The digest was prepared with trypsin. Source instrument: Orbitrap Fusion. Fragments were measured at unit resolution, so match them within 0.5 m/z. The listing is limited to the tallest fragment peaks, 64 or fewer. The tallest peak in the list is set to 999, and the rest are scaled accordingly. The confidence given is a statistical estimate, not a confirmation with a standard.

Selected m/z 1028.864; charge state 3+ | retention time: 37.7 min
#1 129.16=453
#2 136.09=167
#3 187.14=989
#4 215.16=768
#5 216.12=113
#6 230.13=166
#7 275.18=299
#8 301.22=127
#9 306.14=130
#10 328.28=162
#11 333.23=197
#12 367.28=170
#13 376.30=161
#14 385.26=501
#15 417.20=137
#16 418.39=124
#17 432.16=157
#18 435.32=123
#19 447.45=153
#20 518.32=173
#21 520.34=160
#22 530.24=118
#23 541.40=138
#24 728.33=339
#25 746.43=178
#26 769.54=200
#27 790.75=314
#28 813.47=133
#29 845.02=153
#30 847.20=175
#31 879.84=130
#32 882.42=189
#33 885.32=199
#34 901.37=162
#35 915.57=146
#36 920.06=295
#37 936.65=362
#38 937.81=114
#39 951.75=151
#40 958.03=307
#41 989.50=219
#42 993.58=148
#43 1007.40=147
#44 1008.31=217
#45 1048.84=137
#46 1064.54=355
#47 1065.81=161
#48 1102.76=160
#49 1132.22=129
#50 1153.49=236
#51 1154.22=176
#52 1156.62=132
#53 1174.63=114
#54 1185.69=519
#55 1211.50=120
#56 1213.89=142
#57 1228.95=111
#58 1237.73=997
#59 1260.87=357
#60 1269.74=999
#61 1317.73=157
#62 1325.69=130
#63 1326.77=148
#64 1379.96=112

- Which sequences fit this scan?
  * TIIGYPAPNKM[+15.9949]NTGGVHGSALGADEVAATKK - confident, 99%

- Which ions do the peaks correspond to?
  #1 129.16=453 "y1-H2O+"
#2 136.09=167 "imm. Y"
#3 187.14=989 "a2+"
#4 215.16=768 "b2+"
#5 216.12=113 "unknown"
#6 230.13=166 "unknown"
#7 275.18=299 "y2+"
#8 301.22=127 "unknown"
#9 306.14=130 "unknown"
#10 328.28=162 "b3+"
#11 333.23=197 "unknown"
#12 367.28=170 "b4-H2O+"
#13 376.30=161 "y3+"
#14 385.26=501 "b4+"
#15 417.20=137 "unknown"
#16 418.39=124 "unknown"
#17 432.16=157 "unknown"
#18 435.32=123 "unknown"
#19 447.45=153 "unknown"
#20 518.32=173 "y5+"
#21 520.34=160 "a5+"
#22 530.24=118 "b5-H2O+"
#23 541.40=138 "unknown"
#24 728.33=339 "y15++"
#25 746.43=178 "y7+"
#26 769.54=200 "unknown"
#27 790.75=314 "y24+++"
#28 813.47=133 "b8+"
#29 845.02=153 "unknown"
#30 847.20=175 "unknown"
#31 879.84=130 "unknown"
#32 882.42=189 "unknown"
#33 885.32=199 "y19++"
#34 901.37=162 "unknown"
#35 915.57=146 "unknown"
#36 920.06=295 "y28+++"
#37 936.65=362 "unknown"
#38 937.81=114 "unknown"
#39 951.75=151 "unknown"
#40 958.03=307 "unknown"
#41 989.50=219 "y10+"
#42 993.58=148 "unknown"
#43 1007.40=147 "unknown"
#44 1008.31=217 "unknown"
#45 1048.84=137 "b21++"
#46 1064.54=355 "unknown"
#47 1065.81=161 "unknown"
#48 1102.76=160 "y11+"
#49 1132.22=129 "unknown"
#50 1153.49=236 "unknown"
#51 1154.22=176 "unknown"
#52 1156.62=132 "y12-NH3+"
#53 1174.63=114 "a11+"
#54 1185.69=519 "unknown"
#55 1211.50=120 "unknown"
#56 1213.89=142 "unknown"
#57 1228.95=111 "unknown"
#58 1237.73=997 "unknown"
#59 1260.87=357 "y13+"
#60 1269.74=999 "unknown"
#61 1317.73=157 "y14+"
#62 1325.69=130 "unknown"
#63 1326.77=148 "unknown"
#64 1379.96=112 "unknown"

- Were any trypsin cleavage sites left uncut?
  Cleavage was missed after K10 and K30, for a total of 2.

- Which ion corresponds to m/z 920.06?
  Ion y28+++ is the peak at m/z 920.06: the last 28 residues (GYPAPNKMNTGGVHGSALGADEVAATKK), charge 3+.

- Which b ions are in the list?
  b2, b3, b4, b8 and b21.

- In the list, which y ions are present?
  y2, y3, y5, y7, y10, y11, y13, y14, y15, y19, y24 and y28.